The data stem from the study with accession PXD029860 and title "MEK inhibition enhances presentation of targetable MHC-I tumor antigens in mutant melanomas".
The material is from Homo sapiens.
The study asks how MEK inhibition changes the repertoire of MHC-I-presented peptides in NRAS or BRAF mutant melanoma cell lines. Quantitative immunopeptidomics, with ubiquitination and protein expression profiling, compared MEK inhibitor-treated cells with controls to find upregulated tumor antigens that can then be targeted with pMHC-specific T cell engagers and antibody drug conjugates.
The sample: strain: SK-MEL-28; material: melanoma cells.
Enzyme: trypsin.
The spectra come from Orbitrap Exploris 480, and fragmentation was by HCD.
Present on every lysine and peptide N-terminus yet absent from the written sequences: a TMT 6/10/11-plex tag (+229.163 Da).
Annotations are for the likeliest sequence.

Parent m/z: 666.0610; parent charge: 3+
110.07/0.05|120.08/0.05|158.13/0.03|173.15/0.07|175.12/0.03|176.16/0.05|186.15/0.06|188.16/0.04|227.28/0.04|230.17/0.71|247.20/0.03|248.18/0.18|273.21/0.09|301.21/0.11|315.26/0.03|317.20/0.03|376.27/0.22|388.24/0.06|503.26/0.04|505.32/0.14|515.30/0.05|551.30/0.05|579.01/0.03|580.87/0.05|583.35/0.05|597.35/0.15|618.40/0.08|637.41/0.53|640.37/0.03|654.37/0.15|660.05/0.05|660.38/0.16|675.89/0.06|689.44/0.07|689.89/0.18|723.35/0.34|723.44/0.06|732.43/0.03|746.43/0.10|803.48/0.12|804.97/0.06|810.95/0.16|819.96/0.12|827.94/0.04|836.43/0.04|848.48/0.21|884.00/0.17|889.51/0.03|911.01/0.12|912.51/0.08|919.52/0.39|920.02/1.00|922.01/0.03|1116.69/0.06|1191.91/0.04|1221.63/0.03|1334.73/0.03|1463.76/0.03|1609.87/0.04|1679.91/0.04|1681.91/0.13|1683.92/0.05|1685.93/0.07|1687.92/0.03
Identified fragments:
376.27: y1+
505.32: y2+
618.40: y3+
689.44: y4+
803.48: y5+
580.87: y6++
637.41: y7++
723.44: y9++
804.97: y10++
848.48: y11++
301.21: b1+
388.24: b2+
551.30: b3+
723.35: b5+
836.43: b6+
597.35: b7++
654.37: b8++
689.89: b9++
746.43: b10++
810.95: b11++
273.21: a1+
660.05: p-H2O+++
660.38: p-NH3+++
230.17: intact tag
Call: ASYGDLKNAIEK, 99%
Modified residues: only the fixed ones; Chemical formula: C81[13C]12H153N18[15N]3O26; Cleavages seen: 10 of 11; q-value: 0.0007; Taxon: Homo sapiens; Measured neutral mass: 1995.161 Da; Specificity: one end was not made by the enzyme; Residues whose order the peaks leave open: G4-D5